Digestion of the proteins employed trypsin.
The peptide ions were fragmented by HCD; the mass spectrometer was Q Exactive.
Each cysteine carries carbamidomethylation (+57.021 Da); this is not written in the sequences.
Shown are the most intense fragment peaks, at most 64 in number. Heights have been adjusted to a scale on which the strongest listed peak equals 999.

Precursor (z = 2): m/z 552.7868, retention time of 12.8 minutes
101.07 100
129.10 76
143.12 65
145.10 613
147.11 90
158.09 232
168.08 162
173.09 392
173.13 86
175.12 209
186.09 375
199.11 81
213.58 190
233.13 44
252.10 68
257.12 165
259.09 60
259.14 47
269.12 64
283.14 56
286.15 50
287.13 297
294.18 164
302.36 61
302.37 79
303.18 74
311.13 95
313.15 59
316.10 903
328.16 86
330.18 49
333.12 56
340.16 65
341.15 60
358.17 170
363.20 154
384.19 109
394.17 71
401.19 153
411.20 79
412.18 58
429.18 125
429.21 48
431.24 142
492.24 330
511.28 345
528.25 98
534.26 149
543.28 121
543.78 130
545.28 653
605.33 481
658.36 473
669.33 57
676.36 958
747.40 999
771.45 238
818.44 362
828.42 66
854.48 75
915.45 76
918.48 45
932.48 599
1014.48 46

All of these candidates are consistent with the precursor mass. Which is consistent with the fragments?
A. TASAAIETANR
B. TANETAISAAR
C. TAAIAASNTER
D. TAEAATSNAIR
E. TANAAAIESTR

Answer: E

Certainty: 99%
Peak annotations: a2 = 145.10 | y1-NH3 = 158.09 | b2 = 173.09 | y1 = 175.12 | internal-AN = 186.09 | internal-ANA = 257.12 | a3 = 259.14 | b3-H2O = 269.12 | b3 = 287.13 | internal-ANAA = 328.16 | a4 = 330.18 | b4-H2O = 340.16 | b4-NH3 = 341.15 | b4 = 358.17 | y3 = 363.20 | b5-H2O = 411.20 | b5-NH3 = 412.18 | b5 = 429.21 | y4 = 492.24 | precursor-H2O(2+) = 543.78 | y5 = 605.33 | y6 = 676.36 | y7 = 747.40 | y8 = 818.44 | y9-NH3 = 915.45 | y9 = 932.48